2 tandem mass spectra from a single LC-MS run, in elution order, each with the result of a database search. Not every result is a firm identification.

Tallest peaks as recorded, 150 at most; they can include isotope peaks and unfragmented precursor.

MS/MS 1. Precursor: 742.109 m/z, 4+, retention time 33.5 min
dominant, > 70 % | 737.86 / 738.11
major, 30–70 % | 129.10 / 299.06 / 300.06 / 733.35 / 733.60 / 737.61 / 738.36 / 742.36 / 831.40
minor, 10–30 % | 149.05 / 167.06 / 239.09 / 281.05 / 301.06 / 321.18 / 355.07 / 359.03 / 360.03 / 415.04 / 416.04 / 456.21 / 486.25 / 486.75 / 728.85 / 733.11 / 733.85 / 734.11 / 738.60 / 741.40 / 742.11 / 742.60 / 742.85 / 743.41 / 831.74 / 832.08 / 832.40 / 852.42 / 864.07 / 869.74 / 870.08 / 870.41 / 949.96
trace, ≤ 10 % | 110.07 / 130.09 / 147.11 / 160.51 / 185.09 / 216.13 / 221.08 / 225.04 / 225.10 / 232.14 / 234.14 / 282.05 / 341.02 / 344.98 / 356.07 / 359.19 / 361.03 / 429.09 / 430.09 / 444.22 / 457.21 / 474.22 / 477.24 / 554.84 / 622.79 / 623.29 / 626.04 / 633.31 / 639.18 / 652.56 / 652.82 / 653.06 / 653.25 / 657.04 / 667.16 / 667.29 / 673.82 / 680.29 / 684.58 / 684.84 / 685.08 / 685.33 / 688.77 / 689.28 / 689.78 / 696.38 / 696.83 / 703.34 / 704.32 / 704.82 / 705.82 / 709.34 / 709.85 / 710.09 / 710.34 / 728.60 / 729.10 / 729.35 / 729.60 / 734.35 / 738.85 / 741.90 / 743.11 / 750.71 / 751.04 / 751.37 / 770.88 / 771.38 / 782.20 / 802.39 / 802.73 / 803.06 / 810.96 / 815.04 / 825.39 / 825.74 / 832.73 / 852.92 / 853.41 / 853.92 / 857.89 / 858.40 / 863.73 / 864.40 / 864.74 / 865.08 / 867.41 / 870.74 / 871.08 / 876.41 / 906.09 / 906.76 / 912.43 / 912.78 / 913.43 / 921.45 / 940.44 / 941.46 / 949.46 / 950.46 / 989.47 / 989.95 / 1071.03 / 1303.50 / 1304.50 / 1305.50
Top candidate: ETKN(+0.98)SHQNKGHYQNVVEVREEHSSK, 0.65 / ETKNSHQN(+0.98)KGHYQNVVEVREEHSSK, 0.30
Measured neutral mass: 2964.407 Da
Fragment ions, assuming the first: 737.86 = prec-NH3++++, 738.11 = prec-NH3++++ 13C, 129.10 = y1-H2O+, 737.61 = prec-H2O++++, 738.36 = prec-NH3++++ 13C2, 831.40 = y21+++, 831.74 = y21+++ 13C, 869.74 = y22+++, 738.60 = prec-NH3++++ 13C3, 870.41 = y22+++ 13C2, 486.25 = y8++, 456.21 = b4-H2O+, 870.08 = y22+++ 13C, 832.08 = y21+++ 13C2, 852.42 = y14++, 949.96 = y16++ 13C, 486.75 = y8++ 13C, 832.40 = y21+++ 13C3, 321.18 = y3+, 912.78 = y23+++ 13C, 852.92 = y14++ 13C, 684.84 = y23++++ 13C, 234.14 = y2+, 802.73 = y20+++ 13C, 110.07 = imm. H, 870.74 = y22+++ 13C3, 710.34 = y24++++ 13C2, 803.06 = y20+++ 13C2, 949.46 = y16++, 710.09 = y24++++ 13C, 622.79 = b11-H2O++, 474.22 = b4+, 751.04 = b19+++ 13C, 130.09 = y1-NH3+, 633.31 = y16+++, 652.56 = y22++++, 940.44 = b24+++, 751.37 = b19+++ 13C2, 750.71 = b19+++, 802.39 = y20+++, 147.11 = y1+, 684.58 = y23++++, 912.43 = y23+++, 950.46 = y16++ 13C2, 771.38 = y13++ 13C, 770.88 = y13++, 477.24 = y8-H2O++, 359.19 = b3+, 457.21 = b4-H2O+ 13C, 709.85 = y24++++, 704.32 = b12-H2O++, 623.29 = b11-H2O++ 13C, 216.13 = y2-H2O+, 704.82 = b12-H2O++ 13C

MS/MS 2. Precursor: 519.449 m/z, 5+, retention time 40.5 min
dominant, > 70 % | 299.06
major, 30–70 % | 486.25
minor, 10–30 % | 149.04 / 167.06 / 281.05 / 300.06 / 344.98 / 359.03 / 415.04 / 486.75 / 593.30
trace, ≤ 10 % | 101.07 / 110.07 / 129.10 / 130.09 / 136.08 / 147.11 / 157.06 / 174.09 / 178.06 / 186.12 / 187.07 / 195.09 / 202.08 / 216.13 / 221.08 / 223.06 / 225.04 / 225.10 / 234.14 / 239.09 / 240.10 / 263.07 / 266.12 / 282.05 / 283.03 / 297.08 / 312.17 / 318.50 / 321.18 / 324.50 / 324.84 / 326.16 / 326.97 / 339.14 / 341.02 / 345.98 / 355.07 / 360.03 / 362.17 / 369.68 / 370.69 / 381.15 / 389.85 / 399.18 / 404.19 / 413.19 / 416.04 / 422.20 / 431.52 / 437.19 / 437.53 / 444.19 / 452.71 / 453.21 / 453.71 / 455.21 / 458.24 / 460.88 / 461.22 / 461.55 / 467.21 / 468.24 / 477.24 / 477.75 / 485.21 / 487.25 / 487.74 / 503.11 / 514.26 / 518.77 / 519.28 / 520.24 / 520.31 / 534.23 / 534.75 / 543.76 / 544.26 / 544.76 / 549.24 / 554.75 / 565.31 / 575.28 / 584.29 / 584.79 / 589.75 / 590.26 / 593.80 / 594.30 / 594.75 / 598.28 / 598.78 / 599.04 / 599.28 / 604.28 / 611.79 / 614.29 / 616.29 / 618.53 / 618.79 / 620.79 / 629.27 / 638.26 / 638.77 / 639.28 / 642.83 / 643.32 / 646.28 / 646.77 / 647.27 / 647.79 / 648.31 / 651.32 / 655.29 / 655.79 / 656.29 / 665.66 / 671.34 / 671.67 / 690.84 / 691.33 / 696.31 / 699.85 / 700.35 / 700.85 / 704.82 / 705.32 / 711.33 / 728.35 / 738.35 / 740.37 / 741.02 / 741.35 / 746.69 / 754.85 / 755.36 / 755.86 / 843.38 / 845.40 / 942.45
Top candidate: NSHQN(+0.98)KGHYQNVVDVREEHSSK, 0.65 / NSHQ(+0.98)NKGHYQNVVDVREEHSSK, 0.30
Measured neutral mass: 2592.209 Da
Fragment ions, assuming the first: 486.25 = y8++, 486.75 = y8++ 13C, 593.30 = y10++, 110.07 = imm. H, 543.76 = y9++, 129.10 = y1-H2O+, 477.24 = y8-H2O++, 593.80 = y10++ 13C, 655.29 = b11++, 324.50 = y8+++, 655.79 = b11++ 13C, 544.26 = y9++ 13C, 487.25 = y8++ 13C2, 136.08 = imm. Y, 477.75 = y8-H2O++ 13C, 147.11 = y1+, 321.18 = y3+, 324.84 = y8+++ 13C, 699.85 = y12++, 646.77 = b11-NH3++, 225.10 = b4-H2O++, 234.14 = y2+, 130.09 = y1-NH3+, 452.71 = b8++, 453.21 = b8++ 13C, 700.35 = y12++ 13C, 671.34 = y17+++, 647.27 = b11-NH3++ 13C, 671.67 = y17+++ 13C, 704.82 = b12++, 437.19 = b11+++, 534.75 = y9-H2O++, 437.53 = b11+++ 13C, 642.83 = y11++, 458.24 = y4+, 584.29 = y10-H2O++, 589.75 = b10-NH3++, 514.26 = internal-VREE, 544.76 = y9++ 13C2, 696.31 = b12-NH3++, 101.07 = imm. Q, 453.71 = b8++ 13C2, 339.14 = b3+, 705.32 = b12++ 13C, 444.19 = b8-NH3++, 584.79 = y10-H2O++ 13C, 534.23 = b9++, 590.26 = b10-NH3++ 13C, 646.28 = b11-H2O++, 942.45 = y16++, 202.08 = b2+, 216.13 = y2-H2O+, 700.85 = y12++ 13C2, 381.15 = internal-HQN(+0.98), 656.29 = b11++ 13C2, 174.09 = a2+

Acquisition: The sample comes from Homo sapiens. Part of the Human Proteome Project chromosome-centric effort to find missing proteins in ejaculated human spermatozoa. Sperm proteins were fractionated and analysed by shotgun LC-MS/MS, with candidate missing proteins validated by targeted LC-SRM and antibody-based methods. Sample details: material: ejaculated spermatozoa. Digested with trypsin. MS/MS fragmentation: HCD.